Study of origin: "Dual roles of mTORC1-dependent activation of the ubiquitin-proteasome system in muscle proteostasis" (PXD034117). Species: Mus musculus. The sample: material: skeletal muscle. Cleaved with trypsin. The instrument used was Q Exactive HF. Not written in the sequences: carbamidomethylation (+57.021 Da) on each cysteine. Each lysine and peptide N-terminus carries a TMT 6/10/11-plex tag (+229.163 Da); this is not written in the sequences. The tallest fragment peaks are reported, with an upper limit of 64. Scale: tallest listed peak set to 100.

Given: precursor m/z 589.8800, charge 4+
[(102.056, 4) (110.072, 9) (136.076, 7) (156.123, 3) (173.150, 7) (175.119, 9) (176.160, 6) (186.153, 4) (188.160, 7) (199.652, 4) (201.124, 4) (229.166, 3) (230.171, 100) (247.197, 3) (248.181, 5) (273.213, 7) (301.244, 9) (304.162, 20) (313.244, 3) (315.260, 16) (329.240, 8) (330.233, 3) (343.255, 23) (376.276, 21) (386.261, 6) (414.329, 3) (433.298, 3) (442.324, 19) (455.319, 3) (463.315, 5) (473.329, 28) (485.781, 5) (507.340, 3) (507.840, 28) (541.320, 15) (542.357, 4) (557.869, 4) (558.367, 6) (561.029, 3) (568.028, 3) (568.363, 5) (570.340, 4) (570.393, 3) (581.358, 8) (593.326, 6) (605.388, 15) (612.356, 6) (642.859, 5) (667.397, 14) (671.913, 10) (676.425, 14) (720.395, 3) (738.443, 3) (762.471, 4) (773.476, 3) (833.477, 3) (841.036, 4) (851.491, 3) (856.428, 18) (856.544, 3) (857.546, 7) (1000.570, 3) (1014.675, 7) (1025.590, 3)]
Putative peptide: IVYAPPKDPSKPK
Confidence: 99%
Alternatives: nothing close
Modified residues: only the fixed ones; Monoisotopic mass: 2355.4701 Da; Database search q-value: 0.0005; From protein: Multidrug resistance-associated protein 1 (Abcc1, O35379); Protein positions: 275-287; Species: Mus musculus; Stretches of unproven order: P6-D8, P9-K11
Fragment ions:
[(102.056, 4) [?] (110.072, 9) [?] (136.076, 7) [imm. Y] (156.123, 3) [?] (173.150, 7) [?] (175.119, 9) [?] (176.160, 6) [?] (186.153, 4) [?] (188.160, 7) [?] (199.652, 4) [?] (201.124, 4) [?] (229.166, 3) [?] (230.171, 100) [intact tag] (247.197, 3) [?] (248.181, 5) [?] (273.213, 7) [?] (301.244, 9) [?] (304.162, 20) [?] (313.244, 3) [?] (315.260, 16) [a1] (329.240, 8) [?] (330.233, 3) [?] (343.255, 23) [b1] (376.276, 21) [y1] (386.261, 6) [?] (414.329, 3) [a2] (433.298, 3) [?] (442.324, 19) [b2] (455.319, 3) [y2-H2O] (463.315, 5) [?] (473.329, 28) [y2] (485.781, 5) [?] (507.340, 3) [?] (507.840, 28) [y5++] (541.320, 15) [?] (542.357, 4) [?] (557.869, 4) [?] (558.367, 6) [?] (561.029, 3) [y9+++] (568.028, 3) [?] (568.363, 5) [?] (570.340, 4) [?] (570.393, 3) [?] (581.358, 8) [?] (593.326, 6) [?] (605.388, 15) [b3] (612.356, 6) [?] (642.859, 5) [?] (667.397, 14) [internal PPKD] (671.913, 10) [b8++] (676.425, 14) [b4] (720.395, 3) [?] (738.443, 3) [?] (762.471, 4) [?] (773.476, 3) [b5] (833.477, 3) [?] (841.036, 4) [y9++] (851.491, 3) [?] (856.428, 18) [?] (856.544, 3) [?] (857.546, 7) [?] (1000.570, 3) [?] (1014.675, 7) [y5] (1025.590, 3) [?]]